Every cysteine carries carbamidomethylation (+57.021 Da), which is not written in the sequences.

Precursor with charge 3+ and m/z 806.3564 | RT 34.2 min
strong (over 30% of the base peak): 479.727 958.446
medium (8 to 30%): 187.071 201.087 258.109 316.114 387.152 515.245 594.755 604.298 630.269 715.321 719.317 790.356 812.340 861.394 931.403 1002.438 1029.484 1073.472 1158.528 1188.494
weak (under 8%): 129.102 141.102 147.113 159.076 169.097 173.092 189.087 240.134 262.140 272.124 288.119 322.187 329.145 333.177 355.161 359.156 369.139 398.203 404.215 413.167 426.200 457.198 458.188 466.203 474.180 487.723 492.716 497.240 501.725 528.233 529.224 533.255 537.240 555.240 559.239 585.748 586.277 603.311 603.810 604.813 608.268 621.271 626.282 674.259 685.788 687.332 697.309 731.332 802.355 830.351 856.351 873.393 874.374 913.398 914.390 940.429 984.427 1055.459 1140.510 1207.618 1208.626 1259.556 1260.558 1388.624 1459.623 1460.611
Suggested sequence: ADEAKAEDTAADAEAPAADAEAADK, probability 99%
Chemical formula: C97H153N27O45
Bond coverage: 23 of 24
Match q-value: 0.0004
Neutral mass: 2416.047 Da
Order not fixed by the main ion series: A1-D2
Matched peaks:
y10+ 958.446
y10++ 479.727
y11+ 1029.484
b12++ 594.755
y8+ 790.356
b10+ 1002.438
b3+ 316.114
y9+ 861.394
internal EA 201.087
b12+ 1188.494
y12+ 1158.528
y6+ 604.298
b2+ 187.071
b11+ 1073.472
b4+ 387.152
b13++ 630.269
b5+ 515.245
internal AAD 258.109
b9+ 931.403
b7+ 715.321
y7+ 719.317
b8-H2O+ 812.340
b8+ 830.351
b11++ 537.240
b10-H2O++ 492.716
b10++ 501.725
internal PAAD 355.161
b9-H2O+ 913.398
y4+ 404.215
internal AP 169.097
y1-H2O+ 129.102
b6+ 586.277
internal PAADAE 555.240
internal AEA 272.124
b10-H2O+ 984.427
b7-H2O+ 697.309
internal PAADA 426.200
internal APA 240.134
a2+ 159.076
y5+ 533.255
a7+ 687.332
a8+ 802.355
b9++ 466.203
b11-H2O+ 1055.459
internal AP-CO 141.102
b4-H2O+ 369.139
y10-H2O+ 940.429
y2+ 262.140
b9-H2O++ 457.198
internal TA 173.092
b13-H2O++ 621.271
b5-H2O+ 497.240
y3+ 333.177
a4+ 359.156
b14-H2O++ 685.788
b15+ 1459.623
b12-H2O++ 585.748
y12-H2O+ 1140.510
a3+ 288.119
b11-H2O++ 528.233
internal AADA 329.145
y1+ 147.113

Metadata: The peptides result from digestion with trypsin. Instrument: Q Exactive, HCD.